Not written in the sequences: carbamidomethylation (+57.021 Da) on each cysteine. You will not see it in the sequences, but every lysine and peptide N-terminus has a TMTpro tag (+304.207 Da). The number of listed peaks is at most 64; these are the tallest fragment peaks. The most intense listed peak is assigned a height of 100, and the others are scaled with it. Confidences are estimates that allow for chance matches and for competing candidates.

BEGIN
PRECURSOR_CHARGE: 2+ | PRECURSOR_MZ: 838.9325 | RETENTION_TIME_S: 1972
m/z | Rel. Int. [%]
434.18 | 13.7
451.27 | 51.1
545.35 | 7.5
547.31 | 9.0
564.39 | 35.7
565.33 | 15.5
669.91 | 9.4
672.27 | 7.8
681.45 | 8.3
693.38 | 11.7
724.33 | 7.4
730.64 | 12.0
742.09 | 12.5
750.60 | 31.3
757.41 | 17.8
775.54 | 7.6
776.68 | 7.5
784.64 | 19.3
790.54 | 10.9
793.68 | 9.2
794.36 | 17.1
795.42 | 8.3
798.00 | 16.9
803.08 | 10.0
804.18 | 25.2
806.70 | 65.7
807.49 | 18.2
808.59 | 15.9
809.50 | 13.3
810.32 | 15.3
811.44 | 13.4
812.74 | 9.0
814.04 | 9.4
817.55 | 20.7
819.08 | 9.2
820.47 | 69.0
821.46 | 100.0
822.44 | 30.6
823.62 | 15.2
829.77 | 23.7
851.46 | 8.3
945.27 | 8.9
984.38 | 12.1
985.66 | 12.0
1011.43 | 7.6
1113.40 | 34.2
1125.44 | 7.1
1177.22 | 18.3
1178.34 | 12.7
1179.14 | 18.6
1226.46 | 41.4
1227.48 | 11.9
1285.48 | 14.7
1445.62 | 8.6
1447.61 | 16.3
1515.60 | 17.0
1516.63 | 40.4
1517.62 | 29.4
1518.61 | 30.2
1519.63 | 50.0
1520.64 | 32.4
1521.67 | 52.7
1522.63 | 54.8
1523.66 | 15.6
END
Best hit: SCGGCGTEIK (99%)
Modified residues: only the fixed ones
Formula: C56[13C]14H119N15[15N]4O23S2
Calculated monoisotopic mass: 1675.8519 Da
Error: -0.8 ppm
Matched intensity: 24%
Cleavages seen: 8 of 9
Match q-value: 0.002
Taxon: Homo sapiens
Fragment ions: 434.18 [y1-NH3], 451.27 [y1], 547.31 [y2-NH3], 564.39 [y2], 565.33 [y2 isotope], 693.38 [y3], 794.36 [y4], 795.42 [y4 isotope], 829.77 [p-H2O++], 851.46 [y5], 984.38 [b7], 1011.43 [y6], 1113.40 [b8], 1125.44 [y8], 1226.46 [b9], 1227.48 [b9 isotope], 1285.48 [y9]

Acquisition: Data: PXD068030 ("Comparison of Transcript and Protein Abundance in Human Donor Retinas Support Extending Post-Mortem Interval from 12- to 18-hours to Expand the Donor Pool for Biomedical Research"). The origin of the sample is Homo sapiens. Proteolysis was carried out with trypsin. How were the spectra acquired? On Orbitrap Eclipse, using CID. Low-resolution MS/MS; allow 0.5 m/z on fragment masses.